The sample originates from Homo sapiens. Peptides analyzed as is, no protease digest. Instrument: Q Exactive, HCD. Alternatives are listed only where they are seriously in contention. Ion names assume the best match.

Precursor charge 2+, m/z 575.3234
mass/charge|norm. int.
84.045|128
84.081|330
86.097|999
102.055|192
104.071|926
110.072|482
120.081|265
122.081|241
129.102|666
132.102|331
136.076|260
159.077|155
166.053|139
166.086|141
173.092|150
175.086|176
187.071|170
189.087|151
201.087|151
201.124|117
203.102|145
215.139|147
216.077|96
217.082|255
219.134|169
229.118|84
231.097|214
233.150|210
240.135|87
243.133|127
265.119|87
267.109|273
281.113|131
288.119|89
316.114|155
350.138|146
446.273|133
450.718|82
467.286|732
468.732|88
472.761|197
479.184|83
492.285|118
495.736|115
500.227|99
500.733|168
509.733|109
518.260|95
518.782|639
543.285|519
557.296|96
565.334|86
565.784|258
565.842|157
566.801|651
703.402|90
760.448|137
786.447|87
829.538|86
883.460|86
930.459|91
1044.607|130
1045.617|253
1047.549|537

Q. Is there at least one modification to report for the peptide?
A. No modification to report.

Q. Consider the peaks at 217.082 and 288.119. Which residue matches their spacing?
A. With a residue mass of 71.037, alanine (A) matches the gap of 71.037.

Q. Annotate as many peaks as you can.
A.
84.05: E-18 immonium
86.10: L/I immonium
102.06: E immonium
120.08: F immonium
132.10: y1
189.09: a2
201.12: y2-18
217.08: b2
219.13: y2
288.12: b3
446.27: y4
467.29: y8^2

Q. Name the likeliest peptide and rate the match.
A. SEARFIARSL [strong, 95%]

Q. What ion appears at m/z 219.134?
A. m/z 219.134: y2, the last 2 residues (SL), charge 1+.

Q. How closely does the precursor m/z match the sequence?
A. We calculate m/z 575.3224, so the error is +1.8 ppm.

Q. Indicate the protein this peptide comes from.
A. DNA ligase 1 (LIG1, P18858), residues 437 to 446.